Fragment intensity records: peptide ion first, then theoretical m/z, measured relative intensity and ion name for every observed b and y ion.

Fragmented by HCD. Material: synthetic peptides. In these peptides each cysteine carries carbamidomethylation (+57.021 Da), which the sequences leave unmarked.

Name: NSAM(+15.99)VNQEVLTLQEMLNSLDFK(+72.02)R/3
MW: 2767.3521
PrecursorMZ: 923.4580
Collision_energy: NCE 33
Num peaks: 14
175.119 999 y1
202.082 207 b2
273.119 130 b3
375.235 132 y2
420.155 113 b4
519.223 216 b5
522.303 346 y3
637.330 285 y4
750.414 118 y5
837.446 224 y6
951.489 376 y7
1064.573 253 y8
1195.614 168 y9
1324.657 282 y10

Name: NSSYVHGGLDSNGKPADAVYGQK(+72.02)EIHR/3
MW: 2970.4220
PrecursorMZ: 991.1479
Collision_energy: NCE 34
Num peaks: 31
175.119 300 y1
202.082 363 b2
289.114 117 b3
312.178 159 y2
425.262 134 y3
452.178 150 b4
551.246 55 b5
554.305 107 y4
688.305 172 b6
745.326 86 b7
754.421 141 y5
778.397 64 y13^2+
802.348 77 b8
850.387 91 b17^2+
882.479 83 y6
915.432 83 b9
939.501 590 y7
1030.459 147 b10
1085.548 62 y19^2+
1102.564 853 y8
1142.569 124 y21^2+
1201.632 248 y9
1209.570 392 b23^2+
1211.099 133 y22^2+
1231.534 122 b12
1272.670 380 y10
1288.555 163 b13
1387.696 190 y11
1416.650 79 b14
1458.734 113 y12
1555.786 999 y13

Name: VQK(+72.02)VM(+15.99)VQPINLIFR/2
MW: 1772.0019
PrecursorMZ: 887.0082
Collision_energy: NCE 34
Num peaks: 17
175.119 250 y1
228.134 326 b2
322.187 139 y2
428.250 833 b3
435.271 96 y3
527.319 93 b4
548.355 54 y4
662.398 106 y5
674.354 104 b5
773.423 42 b6
775.482 15 y6
872.535 999 y7
1000.594 499 y8
1099.662 457 y9
1246.698 284 y10
1345.766 186 y11
1545.882 72 y12

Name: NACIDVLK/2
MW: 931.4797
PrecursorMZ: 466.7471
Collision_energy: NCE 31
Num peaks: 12
147.113 999 y1
186.087 621 b2
260.197 387 y2
346.118 198 b3
359.265 209 y3
374.207 162 y6^2+
409.726 24 y7^2+
474.292 400 y4
587.376 533 y5
673.297 24 b6
747.407 943 y6
818.444 256 y7

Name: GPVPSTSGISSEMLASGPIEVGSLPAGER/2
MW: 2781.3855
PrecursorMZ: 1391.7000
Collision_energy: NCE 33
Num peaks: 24
155.081 357 b2
175.119 339 y1
254.150 137 b3
361.183 149 y3
438.235 78 b5
529.273 999 y5
539.282 100 b6
642.357 154 y6
729.389 161 y7
786.410 761 y8
796.420 93 b9
885.479 463 y9
1014.521 242 y10
1099.527 78 b12
1224.658 483 y12
1265.129 250 y26^2+
1281.680 662 y13
1368.712 894 y14
1439.749 728 y15
1552.833 271 y16
1683.873 320 y17
1812.916 76 y18
1899.948 92 y19
1986.980 248 y20

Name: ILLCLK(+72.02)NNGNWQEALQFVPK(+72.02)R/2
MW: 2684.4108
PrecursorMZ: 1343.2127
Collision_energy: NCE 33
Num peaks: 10
175.119 238 y1
227.175 225 b2
340.259 90 b3
472.288 999 y3
571.356 221 y4
718.425 96 y5
813.490 119 b6
846.483 121 y6
959.567 79 y7
1030.604 90 y8

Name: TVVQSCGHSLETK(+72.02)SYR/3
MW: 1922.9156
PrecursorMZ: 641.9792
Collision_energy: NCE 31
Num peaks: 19
175.119 200 y1
201.123 999 b2
213.111 134 y3^2+
300.192 75 b3
425.214 34 y3
428.250 33 b4
478.716 30 b9^2+
596.801 52 y9^2+
726.378 105 y5
793.878 20 b14^2+
812.873 15 y13^2+
855.421 145 y6
869.393 17 b8
875.409 33 b15^2+
911.941 12 y15^2+
968.505 57 y7
1055.537 297 y8
1192.596 12 y9
1249.617 72 y10

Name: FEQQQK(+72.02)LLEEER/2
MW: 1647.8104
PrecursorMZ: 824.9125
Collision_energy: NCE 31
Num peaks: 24
175.119 452 y1
277.118 556 b2
304.162 438 y2
405.177 363 b3
431.209 75 b6^2+
433.204 499 y3
494.769 16 y7^2+
533.235 142 b4
558.798 64 y8^2+
562.247 819 y4
622.828 8 y9^2+
661.294 180 b5
675.331 938 y5
686.857 18 y10^2+
788.415 999 y6
861.410 54 b6
974.494 107 b7
988.531 769 y7
1087.578 8 b8
1116.589 673 y8
1216.621 4 b9
1244.648 432 y9
1372.707 187 y10
1501.749 12 y11

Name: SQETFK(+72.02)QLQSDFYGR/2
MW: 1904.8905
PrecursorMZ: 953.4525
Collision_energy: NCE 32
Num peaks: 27
175.119 232 y1
216.098 999 b2
232.140 571 y2
345.140 443 b3
395.204 380 y3
446.188 318 b4
542.272 797 y4
593.257 82 b5
625.307 44 b10^2+
657.299 385 y5
730.862 34 y11^2+
744.331 959 y6
756.354 29 b12^2+
781.386 65 y12^2+
793.373 247 b6
845.907 11 y13^2+
866.397 15 b14^2+
872.390 698 y7
921.431 90 b7
985.474 857 y8
1034.515 28 b8
1113.532 944 y9
1313.648 535 y10
1364.633 8 b11
1460.717 370 y11
1561.765 286 y12
1690.807 115 y13

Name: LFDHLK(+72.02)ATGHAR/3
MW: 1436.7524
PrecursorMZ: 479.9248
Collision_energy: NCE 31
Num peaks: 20
175.119 999 y1
192.111 143 y3^2+
246.156 134 y2
261.160 964 b2
271.146 294 y5^2+
306.664 67 y6^2+
383.215 191 y3
413.727 178 b6^2+
440.236 675 y4
513.246 99 b4
528.280 16 b9^2+
531.794 276 y9^2+
541.284 160 y5
589.307 197 y10^2+
612.321 306 y6
626.330 237 b5
662.841 297 y11^2+
812.437 303 y7
897.483 39 b7
925.521 128 y8

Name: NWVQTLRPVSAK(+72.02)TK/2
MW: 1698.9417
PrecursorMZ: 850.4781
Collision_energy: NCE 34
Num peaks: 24
147.113 420 y1
248.160 469 y2
301.130 999 b2
400.198 432 b3
448.277 223 y3
519.314 106 y4
606.346 211 y5
629.304 37 b5
650.883 120 y11^2+
700.417 274 y12^2+
705.414 49 y6
793.457 128 y13^2+
802.467 226 y7
898.489 231 b7
958.568 133 y8
1071.652 214 y9
1094.611 172 b9
1172.700 426 y10
1181.643 80 b10
1252.680 314 b11
1300.758 824 y11
1399.827 685 y12
1452.796 415 b12
1553.844 164 b13

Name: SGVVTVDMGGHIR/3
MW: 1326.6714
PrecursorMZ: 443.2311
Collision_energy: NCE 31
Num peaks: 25
145.061 233 b2
175.119 311 y1
213.135 42 y3^2+
241.645 14 y4^2+
244.129 520 b3
288.203 112 y2
335.676 159 y6^2+
343.198 69 b4
393.190 150 y7^2+
425.262 187 y3
442.724 611 y8^2+
444.245 642 b5
482.283 122 y4
493.248 383 y9^2+
539.305 593 y5
542.782 168 y10^2+
577.287 39 b12^2+
592.316 30 y11^2+
620.827 20 y12^2+
670.345 441 y6
785.372 999 y7
789.381 7 b8
884.441 286 y8
985.488 178 y9
1084.557 11 y10